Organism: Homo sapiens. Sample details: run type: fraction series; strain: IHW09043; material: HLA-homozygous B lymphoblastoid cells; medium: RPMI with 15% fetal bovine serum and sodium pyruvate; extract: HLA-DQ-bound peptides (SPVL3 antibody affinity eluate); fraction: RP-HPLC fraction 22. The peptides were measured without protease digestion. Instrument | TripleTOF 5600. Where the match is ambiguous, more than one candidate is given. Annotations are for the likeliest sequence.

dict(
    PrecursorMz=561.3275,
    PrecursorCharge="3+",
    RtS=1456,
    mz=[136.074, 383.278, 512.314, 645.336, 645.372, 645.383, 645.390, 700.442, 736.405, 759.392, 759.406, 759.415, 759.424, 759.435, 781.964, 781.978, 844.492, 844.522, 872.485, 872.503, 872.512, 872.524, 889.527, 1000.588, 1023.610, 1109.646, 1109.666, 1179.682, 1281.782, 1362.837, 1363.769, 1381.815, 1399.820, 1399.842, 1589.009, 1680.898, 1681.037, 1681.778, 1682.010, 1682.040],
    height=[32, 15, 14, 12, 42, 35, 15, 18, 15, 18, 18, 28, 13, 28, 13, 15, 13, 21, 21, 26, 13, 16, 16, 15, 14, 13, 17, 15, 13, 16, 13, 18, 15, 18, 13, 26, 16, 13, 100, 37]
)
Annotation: 383.278 -> b3 | 645.372 -> b5 | 759.415 -> b6 | 872.503 -> b7 | 1000.588 -> b8 | 1399.842 -> b12 | 781.964 -> b13^2 | 1381.815 -> b12-H2O | 136.074 -> immonium Y
Sequence: RLIFDNLKKSIAYT
Conf.: 99%
Mods: none; Cleavages seen: 7 of 13; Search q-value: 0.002; Neutral mass: 1680.961 Da; Residues the ladder does not order: R1-I3, F4-D5, K9-A12